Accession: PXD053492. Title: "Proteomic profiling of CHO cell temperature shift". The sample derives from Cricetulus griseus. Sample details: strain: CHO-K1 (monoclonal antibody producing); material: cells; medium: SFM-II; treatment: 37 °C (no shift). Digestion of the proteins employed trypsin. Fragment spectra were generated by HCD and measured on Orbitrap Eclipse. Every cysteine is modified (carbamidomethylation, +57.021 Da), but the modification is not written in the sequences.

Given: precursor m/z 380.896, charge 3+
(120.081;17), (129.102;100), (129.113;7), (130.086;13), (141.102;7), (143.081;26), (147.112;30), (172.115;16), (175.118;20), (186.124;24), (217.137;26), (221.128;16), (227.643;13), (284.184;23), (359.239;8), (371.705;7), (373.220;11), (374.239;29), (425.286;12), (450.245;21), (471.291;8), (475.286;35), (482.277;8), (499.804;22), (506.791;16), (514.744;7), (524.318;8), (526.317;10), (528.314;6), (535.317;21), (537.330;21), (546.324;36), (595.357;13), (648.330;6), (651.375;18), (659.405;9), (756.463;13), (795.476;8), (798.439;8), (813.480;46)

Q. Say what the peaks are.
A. [(129.10, "y1-18"), (130.09, "y1-17"), (143.08, "b2"), (147.11, "y1"), (186.12, "int(GK)"), (374.24, "y4"), (471.29, "y10^2"), (475.29, "y5"), (482.28, "b6"), (499.80, "y11^2"), (526.32, "y12-18^2"), (528.31, "y6-18"), (535.32, "y12^2"), (546.32, "y6"), (595.36, "b7"), (659.41, "y7"), (756.46, "y8"), (795.48, "y9-18"), (813.48, "y9")]

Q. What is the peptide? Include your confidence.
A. AAGKGPLATGGIK
Certainty: 0.99
Not ruled out: none